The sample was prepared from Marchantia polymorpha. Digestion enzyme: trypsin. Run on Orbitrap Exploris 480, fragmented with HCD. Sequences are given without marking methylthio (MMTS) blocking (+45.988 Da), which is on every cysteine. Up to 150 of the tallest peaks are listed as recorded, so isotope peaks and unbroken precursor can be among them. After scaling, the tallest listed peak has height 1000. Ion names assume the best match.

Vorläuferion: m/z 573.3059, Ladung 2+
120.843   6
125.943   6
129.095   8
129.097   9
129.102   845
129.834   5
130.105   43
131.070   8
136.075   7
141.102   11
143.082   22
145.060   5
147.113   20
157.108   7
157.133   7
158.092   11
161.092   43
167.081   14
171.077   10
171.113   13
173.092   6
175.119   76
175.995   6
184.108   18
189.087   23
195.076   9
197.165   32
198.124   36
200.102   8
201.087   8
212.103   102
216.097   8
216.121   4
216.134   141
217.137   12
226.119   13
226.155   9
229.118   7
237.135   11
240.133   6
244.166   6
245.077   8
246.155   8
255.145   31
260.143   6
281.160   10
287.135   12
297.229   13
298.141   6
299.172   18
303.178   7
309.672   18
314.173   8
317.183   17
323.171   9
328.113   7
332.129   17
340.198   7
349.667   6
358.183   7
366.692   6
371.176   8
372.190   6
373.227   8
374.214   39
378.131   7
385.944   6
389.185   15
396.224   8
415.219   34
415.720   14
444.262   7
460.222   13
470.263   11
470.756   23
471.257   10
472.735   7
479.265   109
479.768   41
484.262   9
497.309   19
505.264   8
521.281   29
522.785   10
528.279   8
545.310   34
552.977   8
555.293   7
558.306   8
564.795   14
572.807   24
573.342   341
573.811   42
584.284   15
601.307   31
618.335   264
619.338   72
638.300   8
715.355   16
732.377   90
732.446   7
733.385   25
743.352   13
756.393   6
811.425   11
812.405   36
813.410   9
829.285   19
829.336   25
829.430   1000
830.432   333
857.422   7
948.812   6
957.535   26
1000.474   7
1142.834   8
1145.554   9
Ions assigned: {"175.119": "y1 +R", "246.155": "y2 +A", "374.214": "y4 +GA", "521.281": "y5 +F", "618.335": "y6 +P", "309.672": "y6(2+)", "732.377": "y7 +N", "366.692": "y7(2+)", "957.535": "y9 +KP", "479.265": "y9(2+)", "522.785": "y10(2+) +S", "189.087": "b2 +TS", "317.183": "b3 +K", "528.279": "b5 +PN", "829.430": "b8 +PFG", "415.219": "b8(2+)", "157.108": "y1-H2O", "158.092": "y1-NH3", "601.307": "y6-NH3", "715.355": "y7-NH3", "358.183": "y7-NH3(2+)", "470.756": "y9-NH3(2+)", "171.077": "b2-H2O", "299.172": "b3-H2O", "396.224": "b4-H2O", "812.405": "b8-NH3", "161.092": "a2", "564.795": "precursor-NH3(2+)", "143.082": "int AA", "184.108": "int PN-CO", "198.124": "int SK-H2O", "200.102": "int GAA", "212.103": "int PN", "216.134": "int SK", "226.155": "int KP", "340.198": "int KPN", "584.284": "int PNPFGA", "217.137": "int SK iso1", "415.720": "b8(2+) iso1", "471.257": "y9-NH3(2+) iso1", "479.768": "y9(2+) iso1", "619.338": "y6 iso1", "733.385": "y7 iso1", "813.410": "b8-NH3 iso1", "830.432": "b8 iso1"}
Hits:
1. TSKPNPFGAAR - 99%
Modified residues: none
Molecular formula: C50H80N16O15
Error: -1.4 ppm
Intensity explained: 59%
Bond coverage: 10 of 10
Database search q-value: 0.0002
Protein match: CCHC-type domain-containing protein (Mp_1g02250, A0AAF6AKN3)
Position in protein: 33-43
Observed mass: 1144.597 Da
Residues the ladder does not order: none